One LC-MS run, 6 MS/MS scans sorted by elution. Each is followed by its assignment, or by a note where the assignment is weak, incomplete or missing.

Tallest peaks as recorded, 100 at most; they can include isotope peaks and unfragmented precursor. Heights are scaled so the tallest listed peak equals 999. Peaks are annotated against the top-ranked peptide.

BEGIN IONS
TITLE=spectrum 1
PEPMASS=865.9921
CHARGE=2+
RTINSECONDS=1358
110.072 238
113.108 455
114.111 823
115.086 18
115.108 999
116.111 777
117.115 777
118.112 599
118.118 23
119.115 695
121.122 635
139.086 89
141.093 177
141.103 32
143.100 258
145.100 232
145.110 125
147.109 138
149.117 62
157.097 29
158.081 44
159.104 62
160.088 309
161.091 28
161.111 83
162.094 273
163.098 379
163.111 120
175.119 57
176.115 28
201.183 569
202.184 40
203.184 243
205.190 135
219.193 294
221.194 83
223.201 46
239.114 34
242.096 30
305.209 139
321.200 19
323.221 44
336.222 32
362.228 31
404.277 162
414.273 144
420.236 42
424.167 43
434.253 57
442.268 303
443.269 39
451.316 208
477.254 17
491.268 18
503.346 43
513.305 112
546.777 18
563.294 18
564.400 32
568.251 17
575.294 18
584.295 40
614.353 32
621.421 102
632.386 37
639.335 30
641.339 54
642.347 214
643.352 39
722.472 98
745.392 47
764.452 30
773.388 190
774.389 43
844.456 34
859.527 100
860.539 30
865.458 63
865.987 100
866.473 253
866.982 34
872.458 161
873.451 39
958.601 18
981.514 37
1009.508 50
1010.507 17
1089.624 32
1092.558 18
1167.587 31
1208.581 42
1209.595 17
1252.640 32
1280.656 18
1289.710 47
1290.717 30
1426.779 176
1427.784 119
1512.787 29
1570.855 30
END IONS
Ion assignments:
- 451.316: y1 +K(+304.21)
- 564.400: y2 +L
- 621.421: y3 +G
- 722.472: y4 +T
- 859.527: y5 +H
- 958.601: y6 +V
- 1089.624: y7 +M
- 1289.710: y9 +AE
- 442.268: b1 +(+304.21)-H
- 513.305: b2 +A
- 642.347: b3 +E
- 773.388: b4 +M
- 872.458: b5 +V
- 1009.508: b6 +H
- 1167.587: b8 +TG
- 584.295: b8^2+
- 1280.656: b9 +L
- 1092.558: b7-H2O
- 546.777: b7-H2O^2+
- 575.294: b8-H2O^2+
- 414.273: a1
- 614.353: a3
- 745.392: a4
- 844.456: a5
- 981.514: a6
- 865.987: precursor^2+
- 110.072: imm(H)
- 305.209: cleaved tag
- 113.108: reporter
- 114.111: reporter
- 115.108: reporter
- 116.111: reporter
- 117.115: reporter
- 118.112: reporter
- 118.118: reporter
- 119.115: reporter
- 121.122: reporter
- 443.269: b1 isotope
- 643.352: b3 isotope
- 774.389: b4 isotope
- 1010.507: b6 isotope
- 1290.717: y9 isotope
Leading candidate: (+304.21)-HAEMVHTGLK(+304.21) [99%]
Elemental formula: C62[13C]14H127N21[15N]2O20S
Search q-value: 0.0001
From protein: Adenylyl cyclase-associated protein 1 (CAP1, Q01518)

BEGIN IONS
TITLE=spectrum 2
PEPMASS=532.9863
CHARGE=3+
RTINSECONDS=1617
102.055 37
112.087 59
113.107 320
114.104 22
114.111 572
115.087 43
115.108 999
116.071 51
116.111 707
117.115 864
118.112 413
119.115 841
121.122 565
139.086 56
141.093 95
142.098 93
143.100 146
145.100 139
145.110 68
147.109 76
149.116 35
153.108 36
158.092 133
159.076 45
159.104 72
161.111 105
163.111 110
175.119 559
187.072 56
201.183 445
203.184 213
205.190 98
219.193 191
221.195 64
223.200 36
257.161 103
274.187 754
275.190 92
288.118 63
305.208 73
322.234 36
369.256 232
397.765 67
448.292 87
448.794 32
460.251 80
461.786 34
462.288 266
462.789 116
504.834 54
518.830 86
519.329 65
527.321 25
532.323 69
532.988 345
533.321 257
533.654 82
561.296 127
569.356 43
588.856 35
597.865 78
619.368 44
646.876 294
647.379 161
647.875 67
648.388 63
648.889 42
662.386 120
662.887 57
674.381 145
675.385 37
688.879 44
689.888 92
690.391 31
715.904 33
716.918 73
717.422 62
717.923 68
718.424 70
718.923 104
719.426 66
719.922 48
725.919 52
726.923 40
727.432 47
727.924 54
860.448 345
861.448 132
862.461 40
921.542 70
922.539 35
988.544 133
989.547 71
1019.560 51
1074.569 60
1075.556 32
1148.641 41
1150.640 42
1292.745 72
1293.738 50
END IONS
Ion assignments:
- 175.119: y1 +R
- 274.187: y2 +V
- 460.251: y4 +GE
- 561.296: y5 +T
- 674.381: y6 +I
- 860.448: y8 +GE
- 369.256: b1^2+ +(+304.21)-K(+304.21)
- 397.765: b2^2+ +G
- 462.288: b3^2+ +E
- 518.830: b4^2+ +I
- 569.356: b5^2+ +T
- 597.865: b6^2+ +G
- 662.386: b7^2+ +E
- 158.092: y1-NH3
- 257.161: y2-NH3
- 588.856: b6-H2O^2+
- 527.321: precursor-NH3^3+
- 532.988: precursor^3+
- 159.076: TG internal
- 187.072: GE internal
- 288.118: TGE internal
- 102.055: imm(E)
- 112.087: imm(R-NH3)
- 113.107: reporter
- 114.104: reporter
- 114.111: reporter
- 115.108: reporter
- 116.111: reporter
- 117.115: reporter
- 118.112: reporter
- 119.115: reporter
- 121.122: reporter
- 275.190: y2 isotope
- 462.789: b3^2+ isotope
- 519.329: b4^2+ isotope
- 533.321: precursor^3+ isotope
- 533.654: precursor^3+ 2nd isotope
- 662.887: b7^2+ isotope
- 675.385: y6 isotope
- 861.448: y8 isotope
Leading candidate: (+304.21)-K(+304.21)GEITGEVR [50%] / (+304.21)-K(+304.21)GELTGEVR [50%]

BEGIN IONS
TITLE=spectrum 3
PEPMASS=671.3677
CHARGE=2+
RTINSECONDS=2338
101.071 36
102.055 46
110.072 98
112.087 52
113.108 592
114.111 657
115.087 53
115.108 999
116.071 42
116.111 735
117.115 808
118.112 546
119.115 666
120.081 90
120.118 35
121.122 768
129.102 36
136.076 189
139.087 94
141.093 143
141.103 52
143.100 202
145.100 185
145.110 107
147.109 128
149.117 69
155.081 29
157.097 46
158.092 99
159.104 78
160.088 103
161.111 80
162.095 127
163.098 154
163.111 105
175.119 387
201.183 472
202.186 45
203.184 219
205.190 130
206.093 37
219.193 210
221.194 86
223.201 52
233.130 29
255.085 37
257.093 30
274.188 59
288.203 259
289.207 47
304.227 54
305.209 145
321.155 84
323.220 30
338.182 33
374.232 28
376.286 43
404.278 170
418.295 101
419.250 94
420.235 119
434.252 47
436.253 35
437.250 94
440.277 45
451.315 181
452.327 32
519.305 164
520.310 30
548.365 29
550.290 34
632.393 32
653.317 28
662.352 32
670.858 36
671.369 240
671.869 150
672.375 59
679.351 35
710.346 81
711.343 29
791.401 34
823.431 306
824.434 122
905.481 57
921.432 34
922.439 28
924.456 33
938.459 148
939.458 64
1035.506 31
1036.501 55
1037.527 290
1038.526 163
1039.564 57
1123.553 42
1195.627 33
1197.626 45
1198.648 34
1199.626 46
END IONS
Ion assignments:
- 175.119: y1 +R
- 338.182: y2 +Y
- 437.250: y3 +V
- 653.317: y5 +SE
- 710.346: y6 +G
- 823.431: y7 +L
- 938.459: y8 +D
- 404.278: b1 +(+304.21)-V
- 519.305: b2 +D
- 632.393: b3 +L
- 905.481: b6 +GSE
- 158.092: y1-NH3
- 321.155: y2-NH3
- 921.432: y8-NH3
- 376.286: a1
- 662.352: precursor-H2O^2+
- 671.369: precursor^2+
- 102.055: imm(E)
- 112.087: imm(R-NH3)
- 136.076: imm(Y)
- 113.108: reporter
- 114.111: reporter
- 115.108: reporter
- 116.111: reporter
- 117.115: reporter
- 118.112: reporter
- 119.115: reporter
- 120.118: reporter
- 121.122: reporter
- 520.310: b2 isotope
- 671.869: precursor^2+ isotope
- 672.375: precursor^2+ 2nd isotope
- 711.343: y6 isotope
- 824.434: y7 isotope
- 922.439: y8-NH3 isotope
- 939.458: y8 isotope
Leading candidate: (+304.21)-VDLGSEVYR [99%]
Elemental formula: C52[13C]7H96N15[15N]O19
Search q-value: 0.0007
From protein: PDZ and LIM domain protein 4 (PDLIM4, P50479)

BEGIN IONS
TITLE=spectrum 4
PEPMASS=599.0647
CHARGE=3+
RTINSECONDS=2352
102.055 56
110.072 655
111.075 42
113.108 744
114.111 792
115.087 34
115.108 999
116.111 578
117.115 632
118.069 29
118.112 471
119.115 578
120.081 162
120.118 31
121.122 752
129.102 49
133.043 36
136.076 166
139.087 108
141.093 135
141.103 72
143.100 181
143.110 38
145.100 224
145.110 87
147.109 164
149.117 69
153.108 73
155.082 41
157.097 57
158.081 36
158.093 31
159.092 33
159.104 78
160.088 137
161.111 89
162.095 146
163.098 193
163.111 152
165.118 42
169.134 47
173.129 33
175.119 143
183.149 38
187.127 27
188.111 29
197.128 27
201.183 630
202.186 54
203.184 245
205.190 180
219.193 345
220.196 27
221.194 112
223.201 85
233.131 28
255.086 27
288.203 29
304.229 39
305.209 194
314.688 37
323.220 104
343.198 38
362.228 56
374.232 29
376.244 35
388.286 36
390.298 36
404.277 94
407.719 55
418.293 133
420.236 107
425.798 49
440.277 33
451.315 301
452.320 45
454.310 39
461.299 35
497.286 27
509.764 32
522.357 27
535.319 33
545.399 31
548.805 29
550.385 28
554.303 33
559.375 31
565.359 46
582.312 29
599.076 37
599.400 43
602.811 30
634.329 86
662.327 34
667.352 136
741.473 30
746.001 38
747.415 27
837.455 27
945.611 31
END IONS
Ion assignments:
- 451.315: y1 +K(+304.21)
- 565.359: y2 +N
- 945.611: y6
- 418.293: b1 +(+304.21)-L
- 425.798: b2^2+ +K(+304.21)
- 454.310: b3^2+ +G
- 559.375: b5^2+ +PL
- 390.298: a1
- 305.209: cleaved tag
- 113.108: reporter
- 114.111: reporter
- 115.108: reporter
- 116.111: reporter
- 117.115: reporter
- 118.112: reporter
- 119.115: reporter
- 120.118: reporter
- 121.122: reporter
- 452.320: y1 isotope
Leading candidate: (+304.21)-LK(+304.21)GPLLNK(+304.21) [90%]
Elemental formula: C62[13C]21H147N20[15N]3O19
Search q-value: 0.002
From protein: Complement C3 (C3, P01024)

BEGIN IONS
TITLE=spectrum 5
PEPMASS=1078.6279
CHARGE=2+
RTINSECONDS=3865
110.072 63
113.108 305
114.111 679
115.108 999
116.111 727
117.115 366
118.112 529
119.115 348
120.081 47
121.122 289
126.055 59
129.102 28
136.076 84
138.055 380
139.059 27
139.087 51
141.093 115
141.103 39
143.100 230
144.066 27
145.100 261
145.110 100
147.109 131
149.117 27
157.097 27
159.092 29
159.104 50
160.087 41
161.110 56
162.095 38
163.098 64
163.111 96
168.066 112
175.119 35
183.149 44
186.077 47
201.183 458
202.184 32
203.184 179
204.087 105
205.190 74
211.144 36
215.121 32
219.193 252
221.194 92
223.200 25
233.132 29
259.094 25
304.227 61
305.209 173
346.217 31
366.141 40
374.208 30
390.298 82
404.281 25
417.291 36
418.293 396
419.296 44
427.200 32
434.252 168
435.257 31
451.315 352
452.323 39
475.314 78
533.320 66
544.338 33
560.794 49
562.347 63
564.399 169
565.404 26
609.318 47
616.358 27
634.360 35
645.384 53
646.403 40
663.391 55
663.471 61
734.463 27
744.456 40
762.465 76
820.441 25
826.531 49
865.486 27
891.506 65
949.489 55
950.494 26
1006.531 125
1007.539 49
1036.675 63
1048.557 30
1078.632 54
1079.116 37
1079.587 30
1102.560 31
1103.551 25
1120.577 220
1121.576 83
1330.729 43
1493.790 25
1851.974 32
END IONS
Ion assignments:
- 451.315: y1 +K(+304.21)
- 564.399: y2 +L
- 663.471: y3 +V
- 826.531: y4 +Y
- 1036.675: y6 +PL
- 418.293: b1 +(+304.21)-I
- 475.314: b2 +G
- 562.347: b3 +S
- 663.391: b4 +T
- 762.465: b5 +V
- 891.506: b6 +E
- 1006.531: b7 +D
- 1120.577: b8 +N
- 1330.729: b10 +PL
- 1493.790: b11 +Y
- 544.338: b3-H2O
- 645.384: b4-H2O
- 744.456: b5-H2O
- 1102.560: b8-H2O
- 390.298: a1
- 734.463: a5
- 374.208: PLY internal
- 136.076: imm(Y)
- 305.209: cleaved tag
- 113.108: reporter
- 114.111: reporter
- 115.108: reporter
- 116.111: reporter
- 117.115: reporter
- 118.112: reporter
- 119.115: reporter
- 121.122: reporter
- 419.296: b1 isotope
- 452.323: y1 isotope
- 565.404: y2 isotope
- 1007.539: b7 isotope
- 1121.576: b8 isotope
Leading candidate: (+304.21)-IGSTVEDNPLYVLK(+304.21) [99%]
Elemental formula: C84[13C]14H162N22[15N]2O29
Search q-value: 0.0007
From protein: Mast cell carboxypeptidase A (CPA3, P15088)

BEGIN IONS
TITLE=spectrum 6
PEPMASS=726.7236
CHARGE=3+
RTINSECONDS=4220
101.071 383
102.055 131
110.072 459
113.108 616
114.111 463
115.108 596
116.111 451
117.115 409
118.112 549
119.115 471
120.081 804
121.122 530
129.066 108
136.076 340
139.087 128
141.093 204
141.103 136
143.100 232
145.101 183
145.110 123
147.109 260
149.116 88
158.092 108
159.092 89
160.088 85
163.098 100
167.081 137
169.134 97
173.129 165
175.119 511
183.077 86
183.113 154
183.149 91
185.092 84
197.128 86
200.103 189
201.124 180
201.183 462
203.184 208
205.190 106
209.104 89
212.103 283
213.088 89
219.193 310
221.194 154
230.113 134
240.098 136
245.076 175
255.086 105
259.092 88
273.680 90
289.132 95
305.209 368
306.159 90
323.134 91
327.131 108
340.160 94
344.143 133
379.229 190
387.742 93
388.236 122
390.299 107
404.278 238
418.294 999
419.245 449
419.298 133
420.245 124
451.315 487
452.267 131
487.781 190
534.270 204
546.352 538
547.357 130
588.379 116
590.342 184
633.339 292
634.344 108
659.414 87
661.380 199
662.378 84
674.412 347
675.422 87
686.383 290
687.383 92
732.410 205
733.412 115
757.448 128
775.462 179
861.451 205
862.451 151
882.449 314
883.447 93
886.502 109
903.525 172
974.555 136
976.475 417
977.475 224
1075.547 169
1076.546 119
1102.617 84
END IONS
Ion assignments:
- 175.119: y1 +R
- 306.159: y2 +M
- 419.245: y3 +I
- 534.270: y4 +D
- 633.339: y5 +V
- 732.410: y6 +V
- 861.451: y7 +E
- 976.475: y8 +D
- 1075.547: y9 +V
- 418.294: b1 +(+304.21)-L
- 546.352: b2 +Q
- 674.412: b3 +Q
- 775.462: b4 +T
- 903.525: b5 +Q
- 974.555: b6 +A
- 1102.617: b7 +Q
- 158.092: y1-NH3
- 289.132: y2-NH3
- 757.448: b4-H2O
- 886.502: b5-NH3
- 390.299: a1
- 344.143: VDE internal
- 101.071: imm(Q)
- 102.055: imm(E)
- 113.108: reporter
- 114.111: reporter
- 115.108: reporter
- 116.111: reporter
- 117.115: reporter
- 118.112: reporter
- 119.115: reporter
- 121.122: reporter
- 419.298: b1 isotope
- 420.245: y3 isotope
- 547.357: b2 isotope
- 634.344: y5 isotope
- 733.412: y6 isotope
- 862.451: y7 isotope
- 977.475: y8 isotope
- 1076.546: y9 isotope
Leading candidate: (+304.21)-LQQTQAQVDEVVDIMR picked at isotope +1 [90%] / (+304.21)-LQDLEEAFENAYK(+304.21) [5%]
Elemental formula: C85[13C]7H157N26[15N]O31S

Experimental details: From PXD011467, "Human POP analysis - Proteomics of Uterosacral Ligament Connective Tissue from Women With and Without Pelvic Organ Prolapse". In terms of species, the sample is from Homo sapiens. Experimental condition: material: uterosacral ligament connective tissue. Enzyme: trypsin. The mass spectrometer used for acquisition was Q Exactive.